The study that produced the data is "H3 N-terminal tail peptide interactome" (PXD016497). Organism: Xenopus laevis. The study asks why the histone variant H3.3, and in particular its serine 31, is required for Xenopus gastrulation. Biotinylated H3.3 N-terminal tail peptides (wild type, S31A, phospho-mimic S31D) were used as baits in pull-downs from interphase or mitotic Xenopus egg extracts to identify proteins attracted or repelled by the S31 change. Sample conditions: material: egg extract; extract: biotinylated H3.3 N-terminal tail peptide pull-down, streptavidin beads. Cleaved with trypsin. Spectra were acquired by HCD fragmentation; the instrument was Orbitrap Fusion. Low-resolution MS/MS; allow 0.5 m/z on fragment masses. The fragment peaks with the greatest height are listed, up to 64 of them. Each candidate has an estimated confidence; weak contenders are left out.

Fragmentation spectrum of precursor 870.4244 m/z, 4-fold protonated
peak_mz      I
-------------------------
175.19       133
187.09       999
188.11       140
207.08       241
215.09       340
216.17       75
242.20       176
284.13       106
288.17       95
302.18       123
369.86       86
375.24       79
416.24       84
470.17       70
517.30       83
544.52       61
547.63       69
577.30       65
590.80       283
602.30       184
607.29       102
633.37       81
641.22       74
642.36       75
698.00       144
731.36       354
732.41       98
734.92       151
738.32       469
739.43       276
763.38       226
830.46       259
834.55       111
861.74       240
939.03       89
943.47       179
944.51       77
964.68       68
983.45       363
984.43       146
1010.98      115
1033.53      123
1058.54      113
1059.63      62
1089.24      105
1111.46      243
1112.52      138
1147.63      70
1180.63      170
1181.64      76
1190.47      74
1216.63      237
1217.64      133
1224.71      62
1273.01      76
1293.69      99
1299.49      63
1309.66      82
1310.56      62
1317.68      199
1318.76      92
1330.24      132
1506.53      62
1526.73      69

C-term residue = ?
R (arginine).

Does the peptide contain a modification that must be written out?
No, there is none to report.

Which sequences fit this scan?
#1 TLSFGSDLNYSTREDAPVGPFLQNMPSEHIR, probability 0.99

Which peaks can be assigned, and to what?
175.19 y1 | 187.09 a2 | 215.09 b2 | 284.13 b3-H2O | 288.17 y2 | 302.18 b3 | 369.86 y6(2+) | 641.22 y5 | 731.36 y19(3+) | 734.92 y12(2+) | 738.32 y6 | 739.43 y6 iso1 | 763.38 y13(2+) | 861.74 y15(2+) | 983.45 y8 | 984.43 y8 iso1 | 1111.46 y9 | 1112.52 y9 iso1 | 1147.63 y20(2+) | 1224.71 y10 | 1273.01 y22(2+)

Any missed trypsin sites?
1: after R13.

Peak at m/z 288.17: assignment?
Ion: y2. m/z: 288.17. Corresponds to the last 2 residues (IR), charge 1+.

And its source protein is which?
Eukaryotic translation initiation factor 3 subunit A (eif3a, A2VD00), residues 490 to 520; it is shared, with other genes numbering 2.

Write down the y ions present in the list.
y1, y2, y5, y6, y8, y9, y10, y12, y13, y15, y19, y20 and y22.